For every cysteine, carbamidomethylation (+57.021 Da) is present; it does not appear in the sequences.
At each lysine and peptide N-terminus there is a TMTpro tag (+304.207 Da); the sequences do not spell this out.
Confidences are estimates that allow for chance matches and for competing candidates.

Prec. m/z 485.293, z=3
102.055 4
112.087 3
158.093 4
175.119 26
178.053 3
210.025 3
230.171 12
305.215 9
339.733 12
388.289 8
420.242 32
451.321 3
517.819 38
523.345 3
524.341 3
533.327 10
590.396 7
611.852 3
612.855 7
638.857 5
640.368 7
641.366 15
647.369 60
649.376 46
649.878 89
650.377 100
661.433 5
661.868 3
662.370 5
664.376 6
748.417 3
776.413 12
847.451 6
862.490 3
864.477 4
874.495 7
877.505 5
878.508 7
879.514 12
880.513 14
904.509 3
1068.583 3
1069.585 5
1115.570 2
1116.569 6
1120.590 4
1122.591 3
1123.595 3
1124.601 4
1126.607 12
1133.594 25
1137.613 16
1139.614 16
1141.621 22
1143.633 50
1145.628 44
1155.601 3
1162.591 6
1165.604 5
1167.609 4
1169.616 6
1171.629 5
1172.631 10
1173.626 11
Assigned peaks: y1 +R (175.119); y3(2+) +AK (339.733); y6(2+) +LNE (517.819); b1 +D (420.242); b2 +L (533.327); b3 +N (647.369); b4 +E (776.413); b5 +A (847.451); y1-NH3 (158.093); y2-NH3 (590.396); y3-NH3 (661.433); a4 (748.417); imm E (102.055); imm R-NH3 (112.087); intact tag (305.215)
Possible peptides:
1. DLNEAKR [secure]
Modifications: only the fixed ones; Bonds covered: 6 of 6; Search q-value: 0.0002; Protein match: NADH dehydrogenase [ubiquinone] 1 alpha subcomplex subunit 6 (Ndufa6, Q9CQZ5); Residues whose order the peaks leave open: none

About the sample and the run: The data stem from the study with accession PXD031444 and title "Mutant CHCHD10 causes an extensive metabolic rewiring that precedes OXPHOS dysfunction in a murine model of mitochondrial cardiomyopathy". The sample under study is from Mus musculus. Experimental condition: material: heart. Proteins were proteolysed with trypsin. Spectra were recorded on Orbitrap Fusion Lumos using HCD fragmentation.